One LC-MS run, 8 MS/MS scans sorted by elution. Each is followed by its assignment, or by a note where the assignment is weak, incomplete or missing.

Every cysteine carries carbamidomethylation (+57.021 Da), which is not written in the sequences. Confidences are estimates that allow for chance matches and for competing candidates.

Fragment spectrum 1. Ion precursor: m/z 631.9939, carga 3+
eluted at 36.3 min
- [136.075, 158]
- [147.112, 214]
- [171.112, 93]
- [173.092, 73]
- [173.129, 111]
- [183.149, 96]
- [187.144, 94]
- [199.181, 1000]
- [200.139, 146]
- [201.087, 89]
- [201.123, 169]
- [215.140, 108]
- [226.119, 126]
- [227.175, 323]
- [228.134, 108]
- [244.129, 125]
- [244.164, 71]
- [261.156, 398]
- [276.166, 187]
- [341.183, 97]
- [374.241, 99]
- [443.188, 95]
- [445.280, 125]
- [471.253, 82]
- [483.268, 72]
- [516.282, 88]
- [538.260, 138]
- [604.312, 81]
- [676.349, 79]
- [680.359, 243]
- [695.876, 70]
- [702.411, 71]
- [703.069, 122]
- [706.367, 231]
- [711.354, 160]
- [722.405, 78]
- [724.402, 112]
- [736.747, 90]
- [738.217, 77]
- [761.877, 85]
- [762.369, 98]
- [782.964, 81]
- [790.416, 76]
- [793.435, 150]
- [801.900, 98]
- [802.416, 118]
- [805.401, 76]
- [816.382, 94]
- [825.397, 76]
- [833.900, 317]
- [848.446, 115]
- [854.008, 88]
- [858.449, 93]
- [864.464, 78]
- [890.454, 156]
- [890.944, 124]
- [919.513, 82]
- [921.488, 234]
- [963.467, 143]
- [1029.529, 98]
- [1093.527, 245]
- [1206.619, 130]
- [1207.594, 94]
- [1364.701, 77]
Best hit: ILGSTGGTIEDM[Oxidation]KEAINK at M+1 (0.99)
Mods: oxidation on M12 | Theoretical neutral mass: 1891.9561 Da | Matched intensity: 53% | Bond coverage: 12 of 17 | Residues the ladder does not order: G6-T8, E10-M12, K13-E14
Interpreted peaks:
199.18,a2
261.16,y2
227.18,b2
833.90,y16++
1093.53,y9
147.11,y1
711.35,y13++
890.45,y17++
200.14,internal-IN-CO
538.26,y9-H2O++
1206.62,y10
445.28,y4
244.13,y2-NH3
228.13,internal-IN
215.14,internal-TI
374.24,y3
801.90,y16-CH4SO++
1029.53,y9-CH4SO
187.14,internal-TI-CO
858.45,y17-CH4SO++
171.11,internal-LG
201.09,internal-EA
761.88,y14++
825.40,y16-NH3++
805.40,y15++
173.09,internal-EA-CO
702.41,y6

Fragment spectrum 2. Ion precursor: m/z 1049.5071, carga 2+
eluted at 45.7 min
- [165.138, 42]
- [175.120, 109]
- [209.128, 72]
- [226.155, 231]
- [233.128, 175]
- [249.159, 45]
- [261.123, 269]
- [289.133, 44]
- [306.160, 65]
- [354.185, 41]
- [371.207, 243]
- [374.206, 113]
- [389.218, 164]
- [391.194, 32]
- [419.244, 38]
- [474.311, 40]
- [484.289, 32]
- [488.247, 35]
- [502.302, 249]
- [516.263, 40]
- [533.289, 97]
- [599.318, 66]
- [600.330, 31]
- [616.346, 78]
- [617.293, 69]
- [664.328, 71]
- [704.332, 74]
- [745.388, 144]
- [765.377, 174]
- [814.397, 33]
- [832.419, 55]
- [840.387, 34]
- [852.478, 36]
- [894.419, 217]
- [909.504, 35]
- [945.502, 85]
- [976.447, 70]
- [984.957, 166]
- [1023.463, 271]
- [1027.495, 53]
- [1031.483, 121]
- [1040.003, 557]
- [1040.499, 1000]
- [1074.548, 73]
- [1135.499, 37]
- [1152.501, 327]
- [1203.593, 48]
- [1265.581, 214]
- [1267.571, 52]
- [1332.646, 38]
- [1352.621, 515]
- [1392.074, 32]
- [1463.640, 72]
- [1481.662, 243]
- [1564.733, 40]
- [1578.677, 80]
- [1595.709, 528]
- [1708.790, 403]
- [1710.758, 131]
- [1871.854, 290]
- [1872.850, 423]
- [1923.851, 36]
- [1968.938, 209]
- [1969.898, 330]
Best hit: KPYLNESLEEETMNIMR at M+1 (0.99)
Mods: none | Theoretical neutral mass: 2095.9918 Da | Matched intensity: 86% | Bond coverage: 16 of 16 | Residues the ladder does not order: none
Interpreted peaks:
1040.50,precursor-NH3++
1040.00,precursor-H2O++
1595.71,y13
1352.62,y11
1872.85,y15 isotope
1708.79,y14
1152.50,y9
1871.85,y15
1023.46,y8
261.12,internal-PY
502.30,b4
371.21,b3-H2O
1481.66,y12
226.16,b2
894.42,y7
1265.58,y10
233.13,internal-PY-CO
765.38,y6
984.96,y16++
389.22,b3
745.39,b6
374.21,internal-PYL
175.12,y1
533.29,y4
945.50,b8
1578.68,y13-NH3
616.35,b5
1074.55,b9
1463.64,y12-H2O
209.13,b2-NH3
664.33,y5
976.45,y16-NH3++
617.29,internal-PYLNE
599.32,b5-NH3
306.16,y2
832.42,b7
1203.59,b10
289.13,y2-NH3
516.26,y4-NH3
1564.73,b13
474.31,a4
419.24,y3
1332.65,b11
488.25,internal-PYLN
484.29,b4-H2O

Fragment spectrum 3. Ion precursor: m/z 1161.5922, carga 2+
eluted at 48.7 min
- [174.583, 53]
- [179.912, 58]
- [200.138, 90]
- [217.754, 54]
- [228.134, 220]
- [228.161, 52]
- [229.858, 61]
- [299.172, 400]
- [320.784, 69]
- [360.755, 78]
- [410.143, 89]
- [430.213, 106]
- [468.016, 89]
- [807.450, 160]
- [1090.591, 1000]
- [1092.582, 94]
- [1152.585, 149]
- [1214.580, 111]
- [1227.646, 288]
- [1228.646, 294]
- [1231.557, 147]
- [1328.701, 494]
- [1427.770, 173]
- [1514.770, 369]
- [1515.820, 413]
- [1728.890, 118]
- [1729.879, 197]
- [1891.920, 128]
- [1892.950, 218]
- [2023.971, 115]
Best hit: NIAMYDVSVTHPSVVVSEAFR at M+1 (0.99)
Mods: none | Theoretical neutral mass: 2320.1522 Da | Matched intensity: 63% | Bond coverage: 9 of 20 | Residues the ladder does not order: N1-I2, D6-S8, P12-V14, V15-R21
Interpreted peaks:
1090.59,y10
1328.70,y12
299.17,b3
1228.65,y11 isotope
1227.65,y11
228.13,b2
1729.88,y16 isotope
1427.77,y13
807.45,y7
1152.59,precursor-NH3++
1728.89,y16
430.21,b4
200.14,a2

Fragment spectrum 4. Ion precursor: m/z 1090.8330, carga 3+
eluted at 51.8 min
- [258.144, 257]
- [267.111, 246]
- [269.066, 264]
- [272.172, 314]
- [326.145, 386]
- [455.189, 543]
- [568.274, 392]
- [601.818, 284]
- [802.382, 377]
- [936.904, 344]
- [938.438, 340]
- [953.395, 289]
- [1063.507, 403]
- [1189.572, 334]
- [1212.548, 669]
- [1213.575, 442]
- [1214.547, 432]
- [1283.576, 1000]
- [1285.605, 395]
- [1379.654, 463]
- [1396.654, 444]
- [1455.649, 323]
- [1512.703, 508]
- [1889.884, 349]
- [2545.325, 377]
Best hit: TSHEIQKIEM[Oxidation]WDNEDLADMVDYEALEK at M+2 (0.85)
Mods: oxidation on M10 | Theoretical neutral mass: 3267.4588 Da | Matched intensity: 49% | Bond coverage: 7 of 26 | Residues the ladder does not order: T1-H3, Q6-M10, W11-D15, D18-K27
Interpreted peaks:
1283.58,y11
1212.55,y10
455.19,b4
1379.65,y12-NH3
1396.65,y12
1213.58,b10
568.27,b5
326.15,b3
936.90,b15++
258.14,y2-H2O

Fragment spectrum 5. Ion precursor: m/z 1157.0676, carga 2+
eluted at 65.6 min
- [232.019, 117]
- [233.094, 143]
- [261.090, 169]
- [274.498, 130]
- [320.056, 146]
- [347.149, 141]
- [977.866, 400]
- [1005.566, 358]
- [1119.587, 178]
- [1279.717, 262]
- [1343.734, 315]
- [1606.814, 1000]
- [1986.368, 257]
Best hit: EMFLNAPFNENPAMLYAAIR at M+1 (0.60)
Interpreted peaks:
1606.81,y14
1005.57,y9
1119.59,y10
261.09,b2
233.09,a2

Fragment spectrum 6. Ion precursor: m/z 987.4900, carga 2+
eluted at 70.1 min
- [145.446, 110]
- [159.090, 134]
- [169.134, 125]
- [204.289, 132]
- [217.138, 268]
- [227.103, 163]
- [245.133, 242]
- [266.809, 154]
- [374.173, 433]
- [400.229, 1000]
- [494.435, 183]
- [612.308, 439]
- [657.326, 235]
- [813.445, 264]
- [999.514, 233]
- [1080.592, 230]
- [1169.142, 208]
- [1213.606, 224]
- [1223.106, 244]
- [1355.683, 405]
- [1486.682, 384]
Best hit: IMELMAAVDSWIPDPQR at M+2 (0.65)
Interpreted peaks:
400.23,y3
612.31,y5
374.17,b3
217.14,a2
245.13,b2
159.09,imm W

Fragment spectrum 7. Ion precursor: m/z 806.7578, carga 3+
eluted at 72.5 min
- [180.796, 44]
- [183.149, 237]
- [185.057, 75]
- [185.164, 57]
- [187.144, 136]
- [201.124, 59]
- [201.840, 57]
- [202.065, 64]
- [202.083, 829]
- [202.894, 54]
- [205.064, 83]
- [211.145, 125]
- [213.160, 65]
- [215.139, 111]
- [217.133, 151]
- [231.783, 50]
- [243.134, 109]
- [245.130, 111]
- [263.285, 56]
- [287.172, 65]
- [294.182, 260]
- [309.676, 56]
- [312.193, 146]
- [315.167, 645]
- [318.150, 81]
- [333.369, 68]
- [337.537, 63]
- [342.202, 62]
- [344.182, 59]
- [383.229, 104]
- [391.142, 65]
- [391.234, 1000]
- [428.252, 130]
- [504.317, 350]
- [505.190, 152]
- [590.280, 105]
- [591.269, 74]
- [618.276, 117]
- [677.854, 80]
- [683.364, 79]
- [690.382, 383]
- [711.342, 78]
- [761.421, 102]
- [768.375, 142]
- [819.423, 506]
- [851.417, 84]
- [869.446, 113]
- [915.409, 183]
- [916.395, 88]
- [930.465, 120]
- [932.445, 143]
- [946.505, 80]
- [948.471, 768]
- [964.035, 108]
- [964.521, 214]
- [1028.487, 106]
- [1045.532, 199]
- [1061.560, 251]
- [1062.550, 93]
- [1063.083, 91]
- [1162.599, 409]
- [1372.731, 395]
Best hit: SNLINWGM[Oxidation]LPLTIEEGELPFK at M+1 (0.90) or SNLINW[Oxidation]GMLPLTIEEGELPFK at M+1 (0.05)
Positional isomers that this scan does not fully resolve.
Mods: oxidation on M8 | Theoretical neutral mass: 2416.2348 Da | Matched intensity: 80% | Bond coverage: 13 of 20 | Residues the ladder does not order: S1-N2, N5-M8, P10-L11, G16-E17, F20-K21
Interpreted peaks (top candidate):
391.23,y3
202.08,b2
948.47,y8
315.17,b3
819.42,y7
1162.60,y10
1372.73,y12
690.38,y6
504.32,y4
294.18,y2
1061.56,y9
183.15,internal-LP-CO
1045.53,b9
915.41,b8-NH3
505.19,internal-NWGM[Oxidation]
217.13,internal-PF-CO
312.19,internal-PLT
932.45,b8
768.38,b7-NH3
187.14,internal-LT-CO
428.25,b4
211.15,internal-LP
930.47,y8-H2O
245.13,internal-PF
215.14,internal-LT
243.13,internal-IE
1028.49,b9-NH3
205.06,internal-GM[Oxidation]
318.15,internal-GM[Oxidation]L
683.36,internal-PLTIEE
711.34,b6-NH3
185.06,b2-NH3
391.14,internal-WGM[Oxidation]
287.17,a3
344.18,internal-TIE

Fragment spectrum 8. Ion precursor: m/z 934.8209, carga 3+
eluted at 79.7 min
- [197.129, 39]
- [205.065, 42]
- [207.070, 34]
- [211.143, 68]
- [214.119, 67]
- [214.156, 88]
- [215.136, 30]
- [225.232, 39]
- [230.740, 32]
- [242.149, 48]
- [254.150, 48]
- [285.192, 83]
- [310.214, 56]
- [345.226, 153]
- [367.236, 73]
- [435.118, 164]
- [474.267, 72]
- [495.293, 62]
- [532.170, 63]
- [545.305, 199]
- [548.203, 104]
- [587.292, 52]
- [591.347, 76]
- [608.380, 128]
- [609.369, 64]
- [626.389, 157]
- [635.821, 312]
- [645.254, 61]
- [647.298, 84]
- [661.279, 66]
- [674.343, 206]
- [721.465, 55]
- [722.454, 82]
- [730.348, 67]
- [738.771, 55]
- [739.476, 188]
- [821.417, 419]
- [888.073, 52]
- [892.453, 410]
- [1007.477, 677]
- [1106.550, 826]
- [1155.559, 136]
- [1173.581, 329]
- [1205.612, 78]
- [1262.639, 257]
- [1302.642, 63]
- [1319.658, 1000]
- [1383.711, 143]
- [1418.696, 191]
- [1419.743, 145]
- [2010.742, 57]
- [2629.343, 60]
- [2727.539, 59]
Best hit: QIGLTIIGM[Oxidation]DDPLVGGVVDAFEAEGLR at M+1 (0.99)
Mods: oxidation on M9 | Theoretical neutral mass: 2800.4317 Da | Matched intensity: 78% | Bond coverage: 16 of 26 | Residues the ladder does not order: Q1-I2, G3-I6, G8-D11, P12-L13, G25-R27
Interpreted peaks:
1319.66,y13
1106.55,y10
1007.48,y9
821.42,y7
892.45,y8
1173.58,b11
1262.64,y12
674.34,y6
545.31,y5
739.48,b7
435.12,internal-GM[Oxidation]DD
626.39,b6
345.23,y3
1383.71,b13
1155.56,b11-H2O
608.38,b6-H2O
214.16,a2
722.45,b7-NH3
1205.61,y11
367.24,internal-PLVG
474.27,y4
211.14,internal-PL
214.12,internal-VGG
609.37,b6-NH3
1302.64,y13-NH3
495.29,b5-H2O
310.21,internal-PLV
721.47,b7-H2O
242.15,b2
205.07,internal-GM[Oxidation]

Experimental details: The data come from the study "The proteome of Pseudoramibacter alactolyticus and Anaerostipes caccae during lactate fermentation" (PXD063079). The study's record names Anaerostipes caccae and Pseudoramibacter alactolyticus. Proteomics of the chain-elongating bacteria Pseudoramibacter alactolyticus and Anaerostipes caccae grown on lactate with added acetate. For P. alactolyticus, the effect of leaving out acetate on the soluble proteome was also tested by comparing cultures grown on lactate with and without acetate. Sample details: material: cells; time: mid-exponential phase. The enzyme used for digestion was trypsin. Fragmentation was carried out by HCD, with Q Exactive as the instrument.